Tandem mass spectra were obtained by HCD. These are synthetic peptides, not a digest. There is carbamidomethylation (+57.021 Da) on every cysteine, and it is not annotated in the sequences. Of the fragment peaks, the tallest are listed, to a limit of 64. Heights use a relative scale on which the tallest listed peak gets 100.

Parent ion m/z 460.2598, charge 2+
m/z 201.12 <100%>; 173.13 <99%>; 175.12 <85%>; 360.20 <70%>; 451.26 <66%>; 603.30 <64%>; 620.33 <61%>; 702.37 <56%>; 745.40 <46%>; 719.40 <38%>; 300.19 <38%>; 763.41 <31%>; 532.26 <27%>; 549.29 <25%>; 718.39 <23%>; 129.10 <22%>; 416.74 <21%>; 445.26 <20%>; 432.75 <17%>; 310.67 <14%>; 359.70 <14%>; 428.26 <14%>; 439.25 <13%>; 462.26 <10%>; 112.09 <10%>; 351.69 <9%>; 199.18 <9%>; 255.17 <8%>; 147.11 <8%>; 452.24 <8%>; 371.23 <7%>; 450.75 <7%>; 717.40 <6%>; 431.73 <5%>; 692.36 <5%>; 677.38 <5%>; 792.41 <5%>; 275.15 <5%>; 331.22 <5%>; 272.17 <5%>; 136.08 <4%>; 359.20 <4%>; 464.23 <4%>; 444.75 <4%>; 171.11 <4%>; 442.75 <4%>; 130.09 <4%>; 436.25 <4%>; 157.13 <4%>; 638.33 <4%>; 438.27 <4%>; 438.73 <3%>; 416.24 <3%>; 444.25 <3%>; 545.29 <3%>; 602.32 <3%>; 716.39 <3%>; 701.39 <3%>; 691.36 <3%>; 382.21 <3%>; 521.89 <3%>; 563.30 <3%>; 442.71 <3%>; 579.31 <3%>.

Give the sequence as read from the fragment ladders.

From precursor m/z 460.2598 and charge 2+, the neutral mass comes to 918.505 Da.

Beginning at water plus a proton (19.018), read the y ions from the C-terminus:
y1 175.12: +156.10 = R
y2 331.22: +156.10 = R
y3 462.26: +131.04 = M
y4 549.29: +87.03 = S
y5 620.33: +71.04 = A
y6 719.40: +99.07 = V
From the last y ion up to MH+: 200.11 = a mass that would fit L/I + S, or T + V

b ladder from the N-terminus, baseline proton = 1.007:
b2 201.12: +200.11 = a mass that would fit L/I + S, or T + V
b3 300.19: +99.07 = V
b4 371.23: +71.04 = A
b(n) 745.40: +374.17 = a gap of unknown composition
Beyond the last b ion, up to the whole peptide (MH+, less water): 156.10 = R

These singly charged ions give only part of the sequence: <200.11>VASMRR.

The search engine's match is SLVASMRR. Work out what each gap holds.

SL weighs 200.116, for the gap of 200.11.
Calculated mass 918.507 Da; observed 918.505 Da.

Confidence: very strong
Peak identities:
- imm. R-NH3, 112.09
- VA internal, 171.11
- a2, 173.13
- y1, 175.12
- b2, 201.12
- y4²⁺, 275.15
- b3, 300.19
- y5²⁺, 310.67
- y2, 331.22
- y6-NH3²⁺, 351.69
- y6²⁺, 360.20
- b4, 371.23
- y7²⁺, 416.74
- prec-H2O²⁺, 451.26
- y3, 462.26
- y4-NH3, 532.26
- y4, 549.29
- y5-H2O, 602.32
- y5-NH3, 603.30
- y5, 620.33
- y6-NH3, 702.37
- y6, 719.40
- b7, 745.40